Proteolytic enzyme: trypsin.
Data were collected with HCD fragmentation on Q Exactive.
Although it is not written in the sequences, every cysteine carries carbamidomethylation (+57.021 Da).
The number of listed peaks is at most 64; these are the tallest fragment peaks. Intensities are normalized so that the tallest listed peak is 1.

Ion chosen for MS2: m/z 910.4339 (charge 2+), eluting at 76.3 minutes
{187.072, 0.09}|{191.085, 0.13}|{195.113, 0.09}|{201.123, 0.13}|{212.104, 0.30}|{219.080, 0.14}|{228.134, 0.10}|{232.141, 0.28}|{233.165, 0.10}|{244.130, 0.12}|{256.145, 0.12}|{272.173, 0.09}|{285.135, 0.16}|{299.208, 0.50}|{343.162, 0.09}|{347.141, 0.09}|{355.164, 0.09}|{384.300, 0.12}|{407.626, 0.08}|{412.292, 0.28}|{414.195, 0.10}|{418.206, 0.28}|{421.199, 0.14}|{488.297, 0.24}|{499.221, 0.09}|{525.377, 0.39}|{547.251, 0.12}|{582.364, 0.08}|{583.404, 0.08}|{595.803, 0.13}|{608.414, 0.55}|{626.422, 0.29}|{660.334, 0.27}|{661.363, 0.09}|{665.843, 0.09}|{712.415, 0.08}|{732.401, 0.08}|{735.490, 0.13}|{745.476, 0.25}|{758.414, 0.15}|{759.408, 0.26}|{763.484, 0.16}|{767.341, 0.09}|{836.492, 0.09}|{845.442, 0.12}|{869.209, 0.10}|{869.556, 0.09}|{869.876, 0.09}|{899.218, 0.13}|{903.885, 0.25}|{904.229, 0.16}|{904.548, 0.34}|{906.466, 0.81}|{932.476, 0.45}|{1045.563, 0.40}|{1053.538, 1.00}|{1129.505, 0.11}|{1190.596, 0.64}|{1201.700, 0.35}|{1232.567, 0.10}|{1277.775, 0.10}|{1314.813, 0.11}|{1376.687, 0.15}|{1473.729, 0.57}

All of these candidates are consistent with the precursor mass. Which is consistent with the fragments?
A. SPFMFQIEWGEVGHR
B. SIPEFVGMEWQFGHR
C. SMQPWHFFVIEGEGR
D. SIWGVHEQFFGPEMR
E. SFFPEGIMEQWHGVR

Answer C: SMQPWHFFVIEGEGR. Compare the matched b and y ions: 0 for A, 1 for B, 14 for C, 1 for D and 0 for E.

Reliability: 0.99
Fragment assignments: {"1053.538": "y9", "906.466": "y8", "1190.596": "y10", "1473.729": "y12", "418.206": "y4", "232.141": "y2", "660.334": "y6", "759.408": "y7", "1376.687": "y11", "421.199": "internal-PWH", "219.080": "b2", "595.803": "y10++", "191.085": "a2", "547.251": "y5", "347.141": "b3", "767.341": "b6"}